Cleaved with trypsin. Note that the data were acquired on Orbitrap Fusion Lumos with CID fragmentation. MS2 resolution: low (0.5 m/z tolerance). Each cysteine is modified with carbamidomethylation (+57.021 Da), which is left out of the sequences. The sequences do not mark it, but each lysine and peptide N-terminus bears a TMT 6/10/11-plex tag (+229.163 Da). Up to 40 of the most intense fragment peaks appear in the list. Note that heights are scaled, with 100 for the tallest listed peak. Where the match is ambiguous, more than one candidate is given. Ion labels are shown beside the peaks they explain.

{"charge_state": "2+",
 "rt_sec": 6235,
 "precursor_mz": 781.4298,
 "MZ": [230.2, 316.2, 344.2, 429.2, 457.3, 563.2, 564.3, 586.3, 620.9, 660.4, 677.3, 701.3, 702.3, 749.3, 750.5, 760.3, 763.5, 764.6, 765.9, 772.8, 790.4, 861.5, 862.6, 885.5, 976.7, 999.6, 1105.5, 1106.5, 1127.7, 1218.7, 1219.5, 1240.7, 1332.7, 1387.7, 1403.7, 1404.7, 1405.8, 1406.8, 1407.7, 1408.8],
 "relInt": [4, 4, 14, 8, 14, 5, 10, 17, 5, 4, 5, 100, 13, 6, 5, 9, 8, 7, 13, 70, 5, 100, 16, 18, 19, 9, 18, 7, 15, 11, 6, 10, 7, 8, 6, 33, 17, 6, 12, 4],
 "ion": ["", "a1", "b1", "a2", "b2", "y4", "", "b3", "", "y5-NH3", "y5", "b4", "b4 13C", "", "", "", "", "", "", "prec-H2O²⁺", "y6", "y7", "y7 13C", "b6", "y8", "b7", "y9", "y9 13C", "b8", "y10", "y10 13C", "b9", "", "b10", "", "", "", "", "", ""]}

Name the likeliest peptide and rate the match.
NIEDALNQLFR, 99%

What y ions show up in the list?
y4, y5, y6, y7, y8, y9 and y10.

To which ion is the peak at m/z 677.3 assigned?
m/z 677.3 is identified as y5, representing the last 5 residues (NQLFR), charge 1+.

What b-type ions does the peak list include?
b1, b2, b3, b4, b6, b7, b8, b9 and b10.